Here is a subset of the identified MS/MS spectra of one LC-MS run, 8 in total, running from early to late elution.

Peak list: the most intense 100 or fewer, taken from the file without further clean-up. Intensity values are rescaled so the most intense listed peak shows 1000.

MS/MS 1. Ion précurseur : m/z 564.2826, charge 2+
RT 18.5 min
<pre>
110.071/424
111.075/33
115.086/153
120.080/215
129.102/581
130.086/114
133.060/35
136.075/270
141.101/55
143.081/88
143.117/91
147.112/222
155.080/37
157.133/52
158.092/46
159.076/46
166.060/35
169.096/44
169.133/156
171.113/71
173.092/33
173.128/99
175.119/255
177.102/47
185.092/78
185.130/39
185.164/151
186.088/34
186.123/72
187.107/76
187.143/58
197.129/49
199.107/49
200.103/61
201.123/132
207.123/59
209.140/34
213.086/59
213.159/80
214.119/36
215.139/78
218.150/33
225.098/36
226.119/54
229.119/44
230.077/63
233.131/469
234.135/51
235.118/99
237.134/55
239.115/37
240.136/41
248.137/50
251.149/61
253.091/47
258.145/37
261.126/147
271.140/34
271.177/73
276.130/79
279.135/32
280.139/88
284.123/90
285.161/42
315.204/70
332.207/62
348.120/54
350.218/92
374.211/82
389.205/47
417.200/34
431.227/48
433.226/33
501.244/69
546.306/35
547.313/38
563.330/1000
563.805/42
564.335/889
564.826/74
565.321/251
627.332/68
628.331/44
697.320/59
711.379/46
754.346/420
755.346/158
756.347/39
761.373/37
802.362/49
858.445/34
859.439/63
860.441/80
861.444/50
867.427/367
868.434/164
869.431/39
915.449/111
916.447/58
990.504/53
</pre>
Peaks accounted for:
| m/z | ion |
|---|---|
| 175.119 | y1+ +R |
| 697.320 | y7+ |
| 754.346 | y8+ +G |
| 867.427 | y9+ +I |
| 261.126 | b2+ +M[Oxidation]I |
| 374.211 | b3+ +I |
| 431.227 | b4+ +G |
| 158.092 | y1-NH3+ |
| 197.129 | b2-CH4SO+ |
| 233.131 | a2+ |
| 136.075 | Y immonium |
| 234.135 | a2+ iso1 |
| 755.346 | y8+ iso1 |
| 756.347 | y8+ iso2 |
| 868.434 | y9+ iso1 |
| 869.431 | y9+ iso2 |
Rank 1: M[Oxidation]IIGGGSAYSR
Confidence in the match: fairly high
Measured neutral mass: 1126.551 Da; Order taken from the database: M1-I2, G5-S10

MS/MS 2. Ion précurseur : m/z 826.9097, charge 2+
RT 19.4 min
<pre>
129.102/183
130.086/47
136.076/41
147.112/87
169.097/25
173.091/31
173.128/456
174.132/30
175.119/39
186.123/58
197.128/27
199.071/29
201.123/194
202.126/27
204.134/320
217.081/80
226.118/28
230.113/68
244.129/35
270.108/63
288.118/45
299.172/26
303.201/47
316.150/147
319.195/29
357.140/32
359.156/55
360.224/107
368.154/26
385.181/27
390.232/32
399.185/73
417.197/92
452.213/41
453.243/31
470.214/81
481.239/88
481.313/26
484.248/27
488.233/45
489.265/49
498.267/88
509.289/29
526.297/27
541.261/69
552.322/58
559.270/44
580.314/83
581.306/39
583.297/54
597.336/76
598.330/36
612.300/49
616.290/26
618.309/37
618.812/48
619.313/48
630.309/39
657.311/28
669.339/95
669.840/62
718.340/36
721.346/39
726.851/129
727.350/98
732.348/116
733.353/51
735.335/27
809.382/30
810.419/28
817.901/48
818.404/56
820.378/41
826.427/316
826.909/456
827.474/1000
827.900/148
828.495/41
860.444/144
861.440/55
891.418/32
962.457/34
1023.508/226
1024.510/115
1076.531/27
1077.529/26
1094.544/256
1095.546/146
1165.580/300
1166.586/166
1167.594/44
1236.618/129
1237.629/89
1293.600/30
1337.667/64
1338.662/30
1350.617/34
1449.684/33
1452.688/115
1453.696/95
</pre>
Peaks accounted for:
| m/z | ion |
|---|---|
| 147.112 | y1+ +K |
| 204.134 | y2+ +G |
| 303.201 | y3+ +V |
| 360.224 | y4+ +G |
| 489.265 | y5+ +E |
| 618.309 | y6+ +E |
| 732.348 | y7+ +N |
| 860.444 | y8+ +K |
| 1023.508 | y9+ +Y |
| 1094.544 | y10+ +A |
| 1165.580 | y11+ +A |
| 583.297 | y11++ |
| 1236.618 | y12+ +A |
| 618.812 | y12++ |
| 1337.667 | y13+ +T |
| 669.339 | y13++ |
| 1452.688 | y14+ +D |
| 726.851 | y14++ |
| 201.123 | b2+ +SI |
| 316.150 | b3+ +D |
| 417.197 | b4+ +T |
| 488.233 | b5+ +A |
| 559.270 | b6+ +A |
| 630.309 | b7+ +A |
| 1293.600 | b12+ |
| 1350.617 | b13+ +G |
| 1449.684 | b14+ +V |
| 129.102 | y1-H2O+ |
| 130.086 | y1-NH3+ |
| 186.123 | y2-H2O+ |
| 1076.531 | y10-H2O+ |
| 718.340 | y14-NH3++ |
| 399.185 | b4-H2O+ |
| 541.261 | b6-H2O+ |
| 612.300 | b7-H2O+ |
| 173.128 | a2+ |
| 817.901 | parent-H2O++ |
| 818.404 | parent-NH3++ |
| 826.909 | parent++ |
| 173.091 | TA internal |
| 199.071 | DT-H2O internal |
| 217.081 | DT internal |
| 226.118 | TAA-H2O internal |
| 244.129 | TAA internal |
| 270.108 | DTA-H2O internal |
| 288.118 | DTA internal |
| 359.156 | DTAA internal |
| 136.076 | Y immonium |
| 174.132 | a2+ iso1 |
| 202.126 | b2+ iso1 |
| 619.313 | y12++ iso1 |
| 669.840 | y13++ iso1 |
| 727.350 | y14++ iso1 |
| 733.353 | y7+ iso1 |
| 861.440 | y8+ iso1 |
| 1024.510 | y9+ iso1 |
| 1077.529 | y10-H2O+ iso1 |
| 1095.546 | y10+ iso1 |
| 1166.586 | y11+ iso1 |
| 1167.594 | y11+ iso2 |
| 1237.629 | y12+ iso1 |
| 1338.662 | y13+ iso1 |
| 1453.696 | y14+ iso1 |
Rank 1: SIDTAAAYKNEEGVGK
Confidence in the match: high
Measured neutral mass: 1651.805 Da; Order taken from the database: S1-I2

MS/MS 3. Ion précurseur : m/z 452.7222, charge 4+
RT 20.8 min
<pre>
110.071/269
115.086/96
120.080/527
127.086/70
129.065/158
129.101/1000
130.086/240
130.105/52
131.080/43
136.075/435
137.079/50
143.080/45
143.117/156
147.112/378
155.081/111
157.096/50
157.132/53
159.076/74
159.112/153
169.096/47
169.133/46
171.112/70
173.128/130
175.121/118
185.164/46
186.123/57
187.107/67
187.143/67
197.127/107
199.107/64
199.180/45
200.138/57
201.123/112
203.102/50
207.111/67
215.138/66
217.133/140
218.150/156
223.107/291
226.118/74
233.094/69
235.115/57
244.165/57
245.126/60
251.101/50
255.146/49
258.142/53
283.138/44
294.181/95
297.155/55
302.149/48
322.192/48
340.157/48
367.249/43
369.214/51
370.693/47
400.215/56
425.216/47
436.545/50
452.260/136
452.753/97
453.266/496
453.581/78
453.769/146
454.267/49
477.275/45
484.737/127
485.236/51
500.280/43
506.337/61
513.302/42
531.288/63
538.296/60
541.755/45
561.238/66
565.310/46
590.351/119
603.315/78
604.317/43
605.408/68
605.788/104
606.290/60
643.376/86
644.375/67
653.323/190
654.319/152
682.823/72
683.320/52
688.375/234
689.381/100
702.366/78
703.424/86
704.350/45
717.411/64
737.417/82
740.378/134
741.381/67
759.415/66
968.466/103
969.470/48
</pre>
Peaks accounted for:
| m/z | ion |
|---|---|
| 147.112 | y1+ +K |
| 603.315 | y5+ |
| 740.378 | y6+ +H |
| 370.693 | y6++ |
| 968.466 | y8+ +PM |
| 484.737 | y8++ |
| 541.755 | y9++ +N |
| 605.788 | y11++ +GA |
| 436.545 | y12+++ +P |
| 682.823 | y13++ +G |
| 129.065 | b2+ +AG |
| 297.155 | b4+ +AP |
| 129.101 | y1-H2O+ |
| 130.086 | y1-NH3+ |
| 258.142 | y2-NH3+ |
| 226.118 | GAP internal |
| 283.138 | ANP internal |
| 302.149 | PFG internal |
| 340.157 | PGAN internal |
| 110.071 | H immonium |
| 120.080 | F immonium |
| 130.105 | y1-H2O+ iso1 |
| 485.236 | y8++ iso1 |
| 604.317 | y5+ iso1 |
| 606.290 | y11++ iso1 |
| 683.320 | y13++ iso1 |
| 741.381 | y6+ iso1 |
| 969.470 | y8+ iso1 |
Rank 1: AGAPFGPGANPMHGRDQK
Confidence in the match: high
Measured neutral mass: 1806.860 Da; Order taken from the database: A1-G2, A3-P4, G8-A9, P11-M12, G14-Q17

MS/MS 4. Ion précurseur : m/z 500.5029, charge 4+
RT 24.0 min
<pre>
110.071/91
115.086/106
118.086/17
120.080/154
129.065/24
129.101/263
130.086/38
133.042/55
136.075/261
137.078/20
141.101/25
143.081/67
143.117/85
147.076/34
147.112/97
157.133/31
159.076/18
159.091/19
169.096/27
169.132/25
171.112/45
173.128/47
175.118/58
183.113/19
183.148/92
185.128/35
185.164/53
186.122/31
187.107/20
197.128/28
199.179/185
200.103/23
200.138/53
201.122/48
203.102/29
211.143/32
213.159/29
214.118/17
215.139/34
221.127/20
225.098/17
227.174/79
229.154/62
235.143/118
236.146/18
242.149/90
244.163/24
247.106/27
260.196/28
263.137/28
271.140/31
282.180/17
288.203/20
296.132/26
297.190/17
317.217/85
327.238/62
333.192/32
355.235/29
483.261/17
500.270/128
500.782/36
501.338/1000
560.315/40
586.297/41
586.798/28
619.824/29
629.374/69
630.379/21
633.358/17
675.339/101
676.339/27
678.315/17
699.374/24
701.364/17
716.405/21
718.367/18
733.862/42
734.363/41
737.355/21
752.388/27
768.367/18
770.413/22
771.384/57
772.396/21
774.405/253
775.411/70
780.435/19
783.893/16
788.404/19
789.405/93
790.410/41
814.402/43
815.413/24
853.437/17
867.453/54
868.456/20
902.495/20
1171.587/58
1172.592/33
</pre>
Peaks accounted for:
| m/z | ion |
|---|---|
| 147.112 | y1+ +K |
| 333.192 | y2+ +W |
| 629.374 | y5+ +PAK |
| 789.405 | y6+ +C[Carbamidomethyl] |
| 1171.587 | y10+ |
| 586.297 | y10++ |
| 733.862 | y13++ +ASH |
| 143.081 | b2+ +AA |
| 271.140 | b3+ +Q |
| 129.101 | y1-H2O+ |
| 130.086 | y1-NH3+ |
| 115.086 | a2+ |
| 296.132 | ASH internal |
| 297.190 | PAK internal |
| 110.071 | H immonium |
| 133.042 | C(cam) immonium |
| 136.075 | Y immonium |
| 159.091 | W immonium |
| 137.078 | Y immonium iso1 |
| 586.798 | y10++ iso1 |
| 630.379 | y5+ iso1 |
| 734.363 | y13++ iso1 |
| 790.410 | y6+ iso1 |
| 1172.592 | y10+ iso1 |
Rank 1: AAQYVASHPGEVC[Carbamidomethyl]PAKWK
Confidence in the match: fairly high
Measured neutral mass: 1997.982 Da; Order taken from the database: Y4-V5, A6-H8, P9-V12, P14-K16

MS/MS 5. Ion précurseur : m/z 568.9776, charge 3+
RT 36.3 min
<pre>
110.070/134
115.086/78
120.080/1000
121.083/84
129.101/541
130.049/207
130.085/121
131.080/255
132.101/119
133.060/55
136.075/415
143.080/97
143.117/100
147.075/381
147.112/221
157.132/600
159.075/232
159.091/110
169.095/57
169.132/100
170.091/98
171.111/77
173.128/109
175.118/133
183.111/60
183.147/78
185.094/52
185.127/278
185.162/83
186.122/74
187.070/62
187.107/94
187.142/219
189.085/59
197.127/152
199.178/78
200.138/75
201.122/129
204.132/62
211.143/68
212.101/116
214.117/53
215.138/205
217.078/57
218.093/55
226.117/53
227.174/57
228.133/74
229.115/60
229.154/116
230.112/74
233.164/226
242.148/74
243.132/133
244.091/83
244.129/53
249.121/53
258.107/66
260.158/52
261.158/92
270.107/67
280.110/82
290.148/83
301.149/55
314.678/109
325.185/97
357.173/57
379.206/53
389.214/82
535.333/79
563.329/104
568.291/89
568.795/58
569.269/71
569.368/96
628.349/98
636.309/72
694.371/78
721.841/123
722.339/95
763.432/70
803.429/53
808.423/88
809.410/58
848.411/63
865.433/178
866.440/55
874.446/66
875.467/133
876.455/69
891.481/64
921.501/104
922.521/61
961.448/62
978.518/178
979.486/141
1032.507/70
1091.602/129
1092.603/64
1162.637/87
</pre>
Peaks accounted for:
| m/z | ion |
|---|---|
| 147.112 | y1+ +K |
| 865.433 | y7+ |
| 978.518 | y8+ +L |
| 1091.602 | y9+ +L |
| 1162.637 | y10+ +A |
| 185.127 | b2+ +AL |
| 129.101 | y1-H2O+ |
| 130.085 | y1-NH3+ |
| 848.411 | y7-NH3+ |
| 157.132 | a2+ |
| 212.101 | SAA-H2O internal |
| 214.117 | AAA internal |
| 230.112 | SAA internal |
| 301.149 | SAAA internal |
| 357.173 | LNE internal |
| 389.214 | PYK internal |
| 136.075 | Y immonium |
| 866.440 | y7+ iso1 |
| 1092.603 | y9+ iso1 |
Rank 1: ALESAAALLNESPYKK
Confidence in the match: high
Measured neutral mass: 1703.911 Da; Order taken from the database: A1-L2, E3-A6, N10-K15

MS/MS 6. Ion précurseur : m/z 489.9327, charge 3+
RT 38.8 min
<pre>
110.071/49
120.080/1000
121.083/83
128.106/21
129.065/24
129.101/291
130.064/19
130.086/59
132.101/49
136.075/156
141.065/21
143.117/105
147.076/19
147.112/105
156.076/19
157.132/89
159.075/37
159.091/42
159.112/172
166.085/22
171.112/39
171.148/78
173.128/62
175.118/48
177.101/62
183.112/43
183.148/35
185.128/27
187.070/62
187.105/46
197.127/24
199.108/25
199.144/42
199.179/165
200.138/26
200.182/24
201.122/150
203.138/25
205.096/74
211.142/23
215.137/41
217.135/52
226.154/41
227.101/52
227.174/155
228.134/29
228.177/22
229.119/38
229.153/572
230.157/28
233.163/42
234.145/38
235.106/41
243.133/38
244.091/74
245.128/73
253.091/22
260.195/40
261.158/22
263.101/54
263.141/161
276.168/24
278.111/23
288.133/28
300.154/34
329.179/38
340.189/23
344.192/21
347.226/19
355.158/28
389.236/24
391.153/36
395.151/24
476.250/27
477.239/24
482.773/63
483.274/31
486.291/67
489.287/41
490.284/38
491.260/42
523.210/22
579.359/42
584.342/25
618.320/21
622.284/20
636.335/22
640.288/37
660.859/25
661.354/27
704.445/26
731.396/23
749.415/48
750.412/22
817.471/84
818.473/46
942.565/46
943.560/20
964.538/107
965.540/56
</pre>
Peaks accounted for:
| m/z | ion |
|---|---|
| 147.112 | y1+ +K |
| 234.145 | y2+ +S |
| 347.226 | y3+ +L |
| 817.471 | y8+ |
| 964.538 | y9+ +F |
| 482.773 | y9++ |
| 660.859 | y13++ |
| 205.096 | b2+ +FG |
| 391.153 | b4+ +EG |
| 129.101 | y1-H2O+ |
| 130.086 | y1-NH3+ |
| 215.137 | y4-NH3++ |
| 177.101 | a2+ |
| 244.091 | GEG internal |
| 300.154 | EGI internal |
| 120.080 | F immonium |
| 121.083 | F immonium iso1 |
| 483.274 | y9++ iso1 |
| 661.354 | y13++ iso1 |
| 818.473 | y8+ iso1 |
| 965.540 | y9+ iso1 |
Rank 1: FGEGIFGADKVLSK
Confidence in the match: high
Measured neutral mass: 1466.776 Da; Order taken from the database: E3-G4, G7-V11

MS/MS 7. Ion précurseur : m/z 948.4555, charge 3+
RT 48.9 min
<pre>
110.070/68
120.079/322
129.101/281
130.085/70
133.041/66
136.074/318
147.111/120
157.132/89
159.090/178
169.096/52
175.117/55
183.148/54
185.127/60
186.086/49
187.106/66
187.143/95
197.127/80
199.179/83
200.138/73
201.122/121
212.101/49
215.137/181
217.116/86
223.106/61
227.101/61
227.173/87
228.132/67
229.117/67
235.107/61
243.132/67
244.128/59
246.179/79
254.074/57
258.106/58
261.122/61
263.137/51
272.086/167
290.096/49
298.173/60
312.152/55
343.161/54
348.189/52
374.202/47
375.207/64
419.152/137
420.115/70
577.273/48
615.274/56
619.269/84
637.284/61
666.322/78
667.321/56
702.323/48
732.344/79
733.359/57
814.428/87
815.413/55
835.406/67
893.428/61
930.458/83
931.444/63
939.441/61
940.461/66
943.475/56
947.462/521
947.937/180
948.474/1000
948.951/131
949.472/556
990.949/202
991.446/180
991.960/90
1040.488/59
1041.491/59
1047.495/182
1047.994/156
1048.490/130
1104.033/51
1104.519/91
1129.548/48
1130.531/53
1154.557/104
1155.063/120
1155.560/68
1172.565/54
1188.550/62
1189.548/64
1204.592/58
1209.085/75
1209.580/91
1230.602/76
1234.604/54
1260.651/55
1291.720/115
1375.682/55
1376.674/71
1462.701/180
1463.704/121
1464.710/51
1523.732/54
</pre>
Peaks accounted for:
| m/z | ion |
|---|---|
| 147.111 | y1+ +K |
| 246.179 | y2+ +V |
| 1260.651 | y11+ |
| 1375.682 | y12+ +D |
| 1462.701 | y13+ +S |
| 990.949 | y18++ |
| 1047.495 | y19++ +I |
| 1104.033 | y20++ +I |
| 1154.557 | y21++ +T |
| 290.096 | b3+ +DSS |
| 637.284 | b6+ +FVT |
| 129.101 | y1-H2O+ |
| 130.085 | y1-NH3+ |
| 272.086 | b3-H2O+ |
| 419.152 | b4-H2O+ |
| 619.269 | b6-H2O+ |
| 732.344 | b7-H2O+ |
| 348.189 | FVT internal |
| 420.115 | SGC[Carbamidomethyl]D internal |
| 120.079 | F immonium |
| 133.041 | C(cam) immonium |
| 991.446 | y18++ iso1 |
| 1047.994 | y19++ iso1 |
| 1048.490 | y19++ iso2 |
| 1155.063 | y21++ iso1 |
| 1155.560 | y21++ iso2 |
| 1376.674 | y12+ iso1 |
| 1463.704 | y13+ iso1 |
| 1464.710 | y13+ iso2 |
Rank 1: DSSFVTIISGC[Carbamidomethyl]DVSDEDAEKVTEIVK
Confidence in the match: fairly high
Measured neutral mass: 2842.345 Da; Order taken from the database: D1-S3, F4-V5, S9-V13, E16-I24

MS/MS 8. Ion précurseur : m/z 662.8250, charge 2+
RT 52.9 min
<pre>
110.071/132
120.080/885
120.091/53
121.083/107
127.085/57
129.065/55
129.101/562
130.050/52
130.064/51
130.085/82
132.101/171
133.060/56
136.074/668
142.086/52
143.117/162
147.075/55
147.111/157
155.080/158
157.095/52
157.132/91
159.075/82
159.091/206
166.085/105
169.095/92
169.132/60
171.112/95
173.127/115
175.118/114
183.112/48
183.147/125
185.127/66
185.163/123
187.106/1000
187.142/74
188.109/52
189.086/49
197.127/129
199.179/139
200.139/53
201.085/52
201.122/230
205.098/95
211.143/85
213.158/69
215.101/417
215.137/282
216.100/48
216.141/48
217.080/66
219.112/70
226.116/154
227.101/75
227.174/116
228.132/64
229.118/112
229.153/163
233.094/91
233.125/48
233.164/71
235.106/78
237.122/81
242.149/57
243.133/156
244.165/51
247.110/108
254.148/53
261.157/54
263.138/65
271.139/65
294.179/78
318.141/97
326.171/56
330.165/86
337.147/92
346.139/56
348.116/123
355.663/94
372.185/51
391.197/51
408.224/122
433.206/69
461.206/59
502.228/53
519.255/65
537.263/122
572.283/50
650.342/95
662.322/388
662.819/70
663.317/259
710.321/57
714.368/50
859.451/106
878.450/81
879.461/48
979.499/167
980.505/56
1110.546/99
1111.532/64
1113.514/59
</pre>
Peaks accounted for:
| m/z | ion |
|---|---|
| 166.085 | y1+ +F |
| 294.179 | y2+ +K |
| 408.224 | y3+ +N |
| 537.263 | y4+ +E |
| 650.342 | y5+ +I |
| 878.450 | y7+ +DI |
| 979.499 | y8+ +T |
| 1110.546 | y9+ +M |
| 215.101 | b2+ +DV |
| 346.139 | b3+ +M |
| 391.197 | y3-NH3+ |
| 519.255 | y4-H2O+ |
| 187.106 | a2+ |
| 318.141 | a3+ |
| 662.819 | parent++ |
| 330.165 | TDI internal |
| 372.185 | ENK internal |
| 461.206 | MTDI internal |
| 120.080 | F immonium |
| 121.083 | F immonium iso1 |
| 188.109 | a2+ iso1 |
| 879.461 | y7+ iso1 |
| 980.505 | y8+ iso1 |
Rank 1: DVMTDIIENKF
Confidence in the match: high
Measured neutral mass: 1323.635 Da; Order taken from the database: D1-V2, D5-I6

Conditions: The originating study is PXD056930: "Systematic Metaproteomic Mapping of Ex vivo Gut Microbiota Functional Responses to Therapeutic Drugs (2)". For digestion, trypsin was used. Instrument: Orbitrap Exploris 480; fragmentation: HCD.